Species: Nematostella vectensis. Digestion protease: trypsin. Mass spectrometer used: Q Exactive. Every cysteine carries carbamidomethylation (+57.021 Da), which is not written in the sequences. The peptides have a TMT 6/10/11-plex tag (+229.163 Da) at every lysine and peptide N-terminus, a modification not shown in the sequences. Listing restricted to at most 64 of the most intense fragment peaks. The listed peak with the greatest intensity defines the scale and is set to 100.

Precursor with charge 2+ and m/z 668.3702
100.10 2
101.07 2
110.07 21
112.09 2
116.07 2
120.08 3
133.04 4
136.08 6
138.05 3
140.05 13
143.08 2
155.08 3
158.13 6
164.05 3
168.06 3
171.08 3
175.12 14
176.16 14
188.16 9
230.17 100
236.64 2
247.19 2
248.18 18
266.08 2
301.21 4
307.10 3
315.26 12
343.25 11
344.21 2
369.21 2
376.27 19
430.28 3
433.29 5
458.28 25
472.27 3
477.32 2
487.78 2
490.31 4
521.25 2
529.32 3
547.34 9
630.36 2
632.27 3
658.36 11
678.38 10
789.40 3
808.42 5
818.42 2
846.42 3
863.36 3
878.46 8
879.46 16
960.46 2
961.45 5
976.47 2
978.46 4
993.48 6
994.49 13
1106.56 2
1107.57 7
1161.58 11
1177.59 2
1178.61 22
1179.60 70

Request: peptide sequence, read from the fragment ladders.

Precursor neutral mass is 1334.726 Da (m/z 668.3702, charge state 2+).

y series read C-terminus first; origin at water plus a proton (19.018):
y1 376.27: +357.25 = K(+229.16)
y2 490.31: +114.04 = N
y3 547.34: +57.03 = G
y4 678.38: +131.04 = M
y6 878.46: +200.08 = a gap that fits A + E (order open)
y7 993.48: +115.02 = D
From the last y ion to the whole peptide (MH+): 342.25 = L/I with the terminal +229.16

b ladder as read from the N-terminus, with a proton (1.007) as the base:
b1 343.25: +342.24 = L/I with the terminal +229.16
b2 458.28: +115.03 = D
b3 529.32: +71.04 = A
b4 658.36: +129.04 = E
b5 789.40: +131.04 = M
b6 846.42: +57.02 = G
b7 960.46: +114.04 = N
Last b ion to whole peptide (MH+, less water): 357.26 = K(+229.16)

Peptide match IDAEMGNK; calc. mass 1334.727 Da. The mass differences alone cannot distinguish L from I.

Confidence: 99%
Ion assignments:
230.17 → tag ion
315.26 → a1
343.25 → b1
376.27 → y1
430.28 → a2
458.28 → b2
490.31 → y2
529.32 → b3
547.34 → y3
630.36 → a4
658.36 → b4
678.38 → y4
789.40 → b5
846.42 → b6
878.46 → y6
960.46 → b7
993.48 → y7